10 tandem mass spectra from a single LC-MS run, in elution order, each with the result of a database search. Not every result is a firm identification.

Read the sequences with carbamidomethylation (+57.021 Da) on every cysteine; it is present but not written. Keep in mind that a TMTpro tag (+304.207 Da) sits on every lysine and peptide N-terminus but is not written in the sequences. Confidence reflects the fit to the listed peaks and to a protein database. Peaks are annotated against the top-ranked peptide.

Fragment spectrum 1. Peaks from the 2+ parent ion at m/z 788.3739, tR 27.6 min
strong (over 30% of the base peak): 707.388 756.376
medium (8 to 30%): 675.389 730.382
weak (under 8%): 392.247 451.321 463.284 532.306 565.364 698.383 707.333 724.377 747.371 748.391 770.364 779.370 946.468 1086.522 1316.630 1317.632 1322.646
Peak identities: {"451.32": "y1 +K", "565.36": "y2 +N", "946.47": "y5 +M(ox)SM(ox)", "392.25": "b1 +S", "463.28": "b2 +A", "1086.52": "y7-H3PO4", "532.31": "b3-H3PO4", "756.38": "prec-CH4SO 2+", "779.37": "prec-H2O 2+"}
Hits:
1. SAS(ph)M(ox)SM(ox)NK - good

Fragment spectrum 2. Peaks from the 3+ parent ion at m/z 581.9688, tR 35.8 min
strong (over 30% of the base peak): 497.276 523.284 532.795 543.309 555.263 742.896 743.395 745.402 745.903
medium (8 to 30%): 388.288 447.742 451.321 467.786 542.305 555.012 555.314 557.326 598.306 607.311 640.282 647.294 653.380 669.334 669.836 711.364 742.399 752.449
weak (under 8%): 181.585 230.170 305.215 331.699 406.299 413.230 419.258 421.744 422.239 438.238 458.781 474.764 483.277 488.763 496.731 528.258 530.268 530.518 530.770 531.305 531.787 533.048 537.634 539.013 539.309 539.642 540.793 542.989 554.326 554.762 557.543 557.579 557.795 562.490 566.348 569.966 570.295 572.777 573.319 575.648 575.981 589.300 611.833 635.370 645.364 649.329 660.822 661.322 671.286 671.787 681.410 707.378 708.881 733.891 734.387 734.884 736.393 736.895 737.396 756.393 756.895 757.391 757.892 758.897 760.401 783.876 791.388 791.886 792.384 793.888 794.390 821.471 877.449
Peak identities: {"451.32": "y1 +K", "566.35": "y2 +D", "653.38": "y3 +S", "752.45": "y4 +V", "419.26": "b1 +N", "331.70": "b3 2+ +SR", "413.23": "b4 2+ +Y", "496.73": "b5 2+ +S(ph)", "647.29": "b8 2+ +VSD", "635.37": "y3-H2O", "821.47": "y5-H3PO4", "645.36": "b3-NH3", "447.74": "b5-H3PO4 2+", "497.28": "b6-H3PO4 2+", "540.79": "b7-H3PO4 2+", "598.31": "b8-H3PO4 2+", "305.22": "cleaved tag"}
Hits:
1. NSRYS(ph)VSDK - firm

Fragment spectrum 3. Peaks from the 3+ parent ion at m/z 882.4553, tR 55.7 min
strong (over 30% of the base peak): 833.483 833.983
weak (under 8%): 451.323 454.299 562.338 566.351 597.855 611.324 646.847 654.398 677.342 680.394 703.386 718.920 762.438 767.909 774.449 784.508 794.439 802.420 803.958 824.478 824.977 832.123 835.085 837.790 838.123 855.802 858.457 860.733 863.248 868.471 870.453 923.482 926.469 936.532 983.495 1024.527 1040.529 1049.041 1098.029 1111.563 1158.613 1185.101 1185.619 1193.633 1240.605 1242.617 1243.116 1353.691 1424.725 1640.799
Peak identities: {"451.32": "y1 +K", "566.35": "y2 +D", "680.39": "y3 +N", "794.44": "y4 +N", "923.48": "y5 +E", "1024.53": "y6 +T", "1111.56": "y7 +S", "1240.61": "y8 +E", "1353.69": "y9 +L", "677.34": "y9 2+", "1424.73": "y10 +A", "1640.80": "y12 +SE", "611.32": "b5 2+", "646.85": "b6 2+ +A", "703.39": "b7 2+ +L", "767.91": "b8 2+ +E", "926.47": "b11 2+ +STE", "983.50": "b12 2+ +N", "1098.03": "b14 2+ +ND", "454.30": "b3-H3PO4 2+", "562.34": "b5-H3PO4 2+", "597.86": "b6-H3PO4 2+", "654.40": "b7-H3PO4 2+", "718.92": "b8-H3PO4 2+", "762.44": "b9-H3PO4 2+", "802.42": "b9-H2O 2+", "1049.04": "b14-H3PO4 2+"}
Hits:
1. S(ph)KTSEALESTENNDK - fair
2. SKT(ph)SEALESTENNDK - speculative
The fragments leave the site open.

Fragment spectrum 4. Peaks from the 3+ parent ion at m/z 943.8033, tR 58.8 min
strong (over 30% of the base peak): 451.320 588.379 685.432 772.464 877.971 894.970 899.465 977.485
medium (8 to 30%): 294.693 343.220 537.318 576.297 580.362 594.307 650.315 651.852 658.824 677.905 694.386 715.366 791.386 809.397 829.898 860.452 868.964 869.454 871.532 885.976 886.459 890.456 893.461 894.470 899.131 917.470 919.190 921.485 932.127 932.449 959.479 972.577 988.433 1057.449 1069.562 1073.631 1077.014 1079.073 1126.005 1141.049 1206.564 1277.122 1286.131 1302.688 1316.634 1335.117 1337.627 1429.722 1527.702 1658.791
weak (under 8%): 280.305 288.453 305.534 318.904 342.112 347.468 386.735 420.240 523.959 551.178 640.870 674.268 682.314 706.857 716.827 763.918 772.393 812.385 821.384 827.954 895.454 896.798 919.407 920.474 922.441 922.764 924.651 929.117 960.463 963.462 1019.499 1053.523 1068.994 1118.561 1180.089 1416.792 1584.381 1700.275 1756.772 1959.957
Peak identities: {"451.32": "y1 +K", "588.38": "y2 +H", "294.69": "y2 2+", "685.43": "y3 +P", "343.22": "y3 2+", "772.46": "y4 +S", "386.74": "y4 2+", "871.53": "y5 +V", "972.58": "y6 +T", "1073.63": "y7 +T", "537.32": "y7 2+", "1302.69": "y9 +ND", "651.85": "y9 2+", "877.97": "y13 2+", "921.49": "y14 2+ +S", "594.31": "b3 +SSD", "988.43": "b6 +T(ph)NV", "1527.70": "b11", "1756.77": "b13 +ND", "763.92": "y11-NH3 2+", "868.96": "y13-H2O 2+", "869.45": "y13-NH3 2+", "1069.56": "y17-H3PO4 2+", "576.30": "b3-H2O", "791.39": "b5-H3PO4", "890.46": "b6-H3PO4", "977.49": "b7-H3PO4", "1057.45": "b7-H2O", "1316.63": "b10-H3PO4", "1429.72": "b11-H3PO4", "1658.79": "b13-H3PO4", "1959.96": "b16-H3PO4", "1141.05": "b19-H3PO4 2+", "682.31": "internal PNQIND"}
Hits:
1. SSDT(ph)NVSPNQINDTTVSPHK - good
2. S(ph)SDTNVSPNQINDTTVSPHK - speculative
The fragments leave the site open.

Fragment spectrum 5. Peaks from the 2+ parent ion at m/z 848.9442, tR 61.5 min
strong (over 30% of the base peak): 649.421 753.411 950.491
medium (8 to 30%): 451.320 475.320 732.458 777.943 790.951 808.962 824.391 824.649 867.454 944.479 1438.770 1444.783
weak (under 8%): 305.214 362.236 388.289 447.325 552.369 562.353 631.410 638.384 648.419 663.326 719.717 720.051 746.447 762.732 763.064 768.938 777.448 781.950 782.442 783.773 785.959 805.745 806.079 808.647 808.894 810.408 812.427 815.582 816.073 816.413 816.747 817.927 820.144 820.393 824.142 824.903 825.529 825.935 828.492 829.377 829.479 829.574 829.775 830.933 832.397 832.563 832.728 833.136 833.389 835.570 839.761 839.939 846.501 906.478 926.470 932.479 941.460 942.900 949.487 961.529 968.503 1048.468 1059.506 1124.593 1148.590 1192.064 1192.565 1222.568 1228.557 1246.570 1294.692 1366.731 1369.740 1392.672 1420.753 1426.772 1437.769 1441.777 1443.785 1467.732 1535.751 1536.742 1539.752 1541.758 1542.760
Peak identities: {"451.32": "y1 +K", "552.37": "y2 +T", "649.42": "y3 +P", "944.48": "y5 +NT(ph)", "1059.51": "y6 +D", "1222.57": "y7 +Y", "362.24": "b1 +G", "475.32": "b2 +I", "638.38": "b3 +Y", "753.41": "b4 +D", "867.45": "b5 +N", "1048.47": "b6 +T(ph)", "1246.57": "b8 +PT", "631.41": "y3-H2O", "732.46": "y4-H3PO4", "812.43": "y4-H2O", "846.50": "y5-H3PO4", "926.47": "y5-H2O", "961.53": "y6-H3PO4", "1124.59": "y7-H3PO4", "950.49": "b6-H3PO4", "1148.59": "b8-H3PO4", "1228.56": "b8-H2O", "447.33": "a2", "839.94": "prec-H2O 2+", "305.21": "cleaved tag"}
Hits:
1. GIYDNT(ph)PTK - firm

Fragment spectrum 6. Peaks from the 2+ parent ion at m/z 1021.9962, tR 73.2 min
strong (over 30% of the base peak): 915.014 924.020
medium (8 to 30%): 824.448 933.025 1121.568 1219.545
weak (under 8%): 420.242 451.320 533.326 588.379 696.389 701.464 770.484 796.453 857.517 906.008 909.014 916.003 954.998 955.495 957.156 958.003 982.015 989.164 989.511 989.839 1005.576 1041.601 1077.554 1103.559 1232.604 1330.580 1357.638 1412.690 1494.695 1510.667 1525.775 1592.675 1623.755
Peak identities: {"451.32": "y1 +K", "588.38": "y2 +H", "701.46": "y3 +L", "955.50": "y5 +SS(ph)", "1219.55": "y7 +PS(ph)", "1510.67": "y9 +YQ", "1623.76": "y10 +I", "420.24": "b1 +D", "533.33": "b2 +I", "696.39": "b3 +Y", "824.45": "b4 +Q", "1592.68": "b10", "770.48": "y4-H3PO4", "857.52": "y5-H3PO4", "1121.57": "y7-H3PO4", "1330.58": "y8-NH3", "1412.69": "y9-H3PO4", "1525.78": "y10-H3PO4", "1077.55": "b7-H3PO4", "1357.64": "b9-H3PO4", "1494.70": "b10-H3PO4", "796.45": "a4"}
Hits:
1. DIYQPS(ph)SS(ph)LHK - good

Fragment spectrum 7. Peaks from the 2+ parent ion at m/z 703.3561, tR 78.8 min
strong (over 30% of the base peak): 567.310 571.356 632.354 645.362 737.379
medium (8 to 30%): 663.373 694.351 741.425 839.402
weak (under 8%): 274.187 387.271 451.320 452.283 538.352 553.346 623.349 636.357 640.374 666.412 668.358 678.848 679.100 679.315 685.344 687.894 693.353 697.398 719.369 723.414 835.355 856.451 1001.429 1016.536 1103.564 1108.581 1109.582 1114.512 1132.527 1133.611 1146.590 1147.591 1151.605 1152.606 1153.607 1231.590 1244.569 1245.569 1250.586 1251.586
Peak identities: {"274.19": "y2 +VR", "387.27": "y3 +I", "571.36": "y5 +PS", "839.40": "y7 +TS(ph)", "452.28": "b1 +F", "567.31": "b2 +D", "668.36": "b3 +T", "835.36": "b4 +S(ph)", "1132.53": "b7 +PSI", "1231.59": "b8 +V", "553.35": "y5-H2O", "741.43": "y7-H3PO4", "856.45": "y8-H3PO4", "737.38": "b4-H3PO4", "1001.43": "b6-H2O", "1114.51": "b7-H2O", "1133.61": "b8-H3PO4", "694.35": "prec-H2O 2+"}
Hits:
1. FDTS(ph)PSIVR - firm

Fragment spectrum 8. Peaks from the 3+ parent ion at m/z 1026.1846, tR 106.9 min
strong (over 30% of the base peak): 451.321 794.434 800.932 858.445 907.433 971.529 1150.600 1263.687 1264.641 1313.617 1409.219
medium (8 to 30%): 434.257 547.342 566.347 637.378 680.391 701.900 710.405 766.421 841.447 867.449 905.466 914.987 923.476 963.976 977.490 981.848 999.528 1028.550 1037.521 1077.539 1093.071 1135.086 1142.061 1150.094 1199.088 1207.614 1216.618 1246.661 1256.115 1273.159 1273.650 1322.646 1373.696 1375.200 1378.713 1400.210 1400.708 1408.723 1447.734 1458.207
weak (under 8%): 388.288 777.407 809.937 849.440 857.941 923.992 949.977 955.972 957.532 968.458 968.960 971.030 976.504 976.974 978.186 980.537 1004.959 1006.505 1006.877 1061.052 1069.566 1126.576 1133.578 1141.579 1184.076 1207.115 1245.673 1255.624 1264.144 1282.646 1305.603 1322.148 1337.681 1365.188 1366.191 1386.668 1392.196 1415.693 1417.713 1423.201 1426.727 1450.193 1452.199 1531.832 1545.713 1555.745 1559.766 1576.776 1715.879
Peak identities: {"451.32": "y1 +K", "566.35": "y2 +D", "680.39": "y3 +N", "794.43": "y4 +N", "923.48": "y5 +E", "1037.52": "y6 +N", "1150.60": "y7 +L", "1263.69": "y8 +L", "1378.71": "y9 +D", "1545.71": "y10 +S(ph)", "1184.08": "y14 2+", "1322.15": "y16 2+ +IY", "434.26": "b1 +E", "547.34": "b2 +I", "710.41": "b3 +Y", "841.45": "b4 +M", "637.38": "b5 2+ +K", "701.90": "b6 2+ +E", "1531.83": "b7 +E", "766.42": "b7 2+", "907.43": "b9 2+ +S(ph)D", "963.98": "b10 2+ +L", "1077.54": "b12 2+ +LN", "1142.06": "b13 2+ +E", "1199.09": "b14 2+ +N", "1313.62": "b16 2+ +ND", "777.41": "y4-NH3", "905.47": "y5-H2O", "1133.58": "y7-NH3", "1245.67": "y8-H2O", "1246.66": "y8-NH3", "1447.73": "y10-H3PO4", "1576.78": "y11-H3PO4", "1069.57": "y13-H3PO4 2+", "1135.09": "y14-H3PO4 2+", "1216.62": "y15-H3PO4 2+", "1273.16": "y16-H3PO4 2+", "800.93": "b8-H3PO4 2+", "1715.88": "b9-H3PO4", "858.45": "b9-H3PO4 2+", "914.99": "b10-H3PO4 2+", "971.53": "b11-H3PO4 2+", "1028.55": "b12-H3PO4 2+", "1093.07": "b13-H3PO4 2+", "1150.09": "b14-H3PO4 2+", "1207.12": "b15-H3PO4 2+", "1207.61": "b15-H3PO4 2+ 13C", "1273.65": "y16-H3PO4 2+ 13C", "1322.65": "y16 2+ 13C"}
Hits:
1. EIYMKEES(ph)DLLNENNDK - firm

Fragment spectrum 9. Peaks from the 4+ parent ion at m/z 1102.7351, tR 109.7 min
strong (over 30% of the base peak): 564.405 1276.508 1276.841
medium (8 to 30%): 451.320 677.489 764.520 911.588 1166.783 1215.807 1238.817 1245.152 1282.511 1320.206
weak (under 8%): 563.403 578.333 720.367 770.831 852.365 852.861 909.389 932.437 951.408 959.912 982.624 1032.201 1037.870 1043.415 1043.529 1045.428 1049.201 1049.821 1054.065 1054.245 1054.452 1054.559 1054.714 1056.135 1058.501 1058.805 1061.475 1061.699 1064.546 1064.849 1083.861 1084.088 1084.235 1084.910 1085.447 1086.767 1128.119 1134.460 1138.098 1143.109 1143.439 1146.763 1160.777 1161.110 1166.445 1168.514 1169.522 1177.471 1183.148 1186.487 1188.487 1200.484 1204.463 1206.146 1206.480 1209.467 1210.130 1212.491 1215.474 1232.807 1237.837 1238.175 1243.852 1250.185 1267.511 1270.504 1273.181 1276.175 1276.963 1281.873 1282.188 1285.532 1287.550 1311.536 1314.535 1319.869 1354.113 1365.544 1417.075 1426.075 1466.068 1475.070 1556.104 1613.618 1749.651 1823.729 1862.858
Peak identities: {"451.32": "y1 +K", "564.41": "y2 +I", "677.49": "y3 +I", "764.52": "y4 +S", "911.59": "y5 +F", "982.62": "y6 +A", "720.37": "b3 +YHD", "1168.51": "b7", "770.83": "b10 2+ +EEN", "852.37": "b11 2+ +Y", "909.39": "b12 2+ +N", "959.91": "b13 2+ +T", "1166.45": "b26 3+", "1215.47": "b27 3+ +F", "1282.19": "b29 3+ +SI", "1319.87": "b30 3+ +I", "951.41": "b13-NH3 2+", "852.86": "b11 2+ 13C", "1169.52": "b7 13C"}
Hits:
1. YHDFEGDEENYNTSERDENSMYDS(ph)NAFSIIK - speculative
2. YHDFEGDEENYNTSERDENS(ph)MYDSNAFSIIK - speculative
3. YHDFEGDEENYNTS(ph)ERDENSMYDSNAFSIIK - speculative
4. YHDFEGDEENYNTSERDENSMY(ph)DSNAFSIIK - speculative
The fragments leave the site open.

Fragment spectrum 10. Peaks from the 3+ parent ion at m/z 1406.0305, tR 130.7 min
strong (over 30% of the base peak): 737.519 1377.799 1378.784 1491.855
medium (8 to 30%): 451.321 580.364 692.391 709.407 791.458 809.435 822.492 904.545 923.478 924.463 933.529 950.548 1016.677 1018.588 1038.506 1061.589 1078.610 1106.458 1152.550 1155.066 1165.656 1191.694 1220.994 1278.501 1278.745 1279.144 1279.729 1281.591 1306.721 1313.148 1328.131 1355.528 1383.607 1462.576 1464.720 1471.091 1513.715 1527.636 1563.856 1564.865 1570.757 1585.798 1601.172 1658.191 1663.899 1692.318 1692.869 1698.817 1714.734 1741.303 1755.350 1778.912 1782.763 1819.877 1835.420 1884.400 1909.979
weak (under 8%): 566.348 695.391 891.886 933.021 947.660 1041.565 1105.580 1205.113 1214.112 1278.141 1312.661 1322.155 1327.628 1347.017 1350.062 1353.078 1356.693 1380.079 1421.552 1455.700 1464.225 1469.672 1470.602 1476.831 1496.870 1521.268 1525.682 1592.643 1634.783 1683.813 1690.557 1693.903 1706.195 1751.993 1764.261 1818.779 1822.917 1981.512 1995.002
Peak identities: {"451.32": "y1 +K", "580.36": "y2 +E", "709.41": "y3 +E", "822.49": "y4 +L", "950.55": "y5 +Q", "1078.61": "y6 +Q", "1191.69": "y7 +I", "1306.72": "y8 +D", "1476.83": "y10 +VA", "1563.86": "y11 +S", "737.52": "b1 +K", "947.66": "b3 +PL", "1455.70": "b20 2+", "933.53": "y5-NH3", "1061.59": "y6-NH3", "1016.68": "b4-H2O", "933.02": "b11-H3PO4 2+", "1105.58": "b14-H3PO4 2+", "1278.14": "b17-H3PO4 2+", "1464.23": "b21-H3PO4 2+", "1464.72": "b21-H3PO4 2+ 13C", "1564.87": "y11 13C"}
Hits:
1. KPLSIEES(ph)FENSEESEESVADIQQLEEK - tentative
2. KPLS(ph)IEESFENSEESEESVADIQQLEEK - speculative
3. KPLSIEESFENS(ph)EESEESVADIQQLEEK - speculative
The fragments leave the site open.

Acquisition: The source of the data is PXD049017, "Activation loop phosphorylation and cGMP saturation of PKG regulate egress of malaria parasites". The sample comes from Plasmodium falciparum 3D7. The study examines how stimulation loop phosphorylation (T695) and cGMP binding regulate the Plasmodium falciparum cGMP-dependent protein kinase PKG during egress. Schizonts from a PKG-GFP control line and rapamycin-treated T695A and T695E mutant lines were synchronised with compound 2, released for 15 minutes, and profiled by TMTpro 18-plex phosphoproteomics. All conditions are mixed in each run. Recorded for this sample: strain: 3D7; material: schizonts; treatment: compound 2 for 2 h then washout for 15 min; extract: phosphopeptides (SMOAC TiO2 and Fe-NTA), high pH reversed-phase fraction; tmt mix: PKG-GFP control, pkg T695A and pkg T695E lines (rapamycin treated), 3 biological x 2 technical replicates; fraction: 4. Digestion of the proteins employed trypsin. Setup: Orbitrap Eclipse, CID.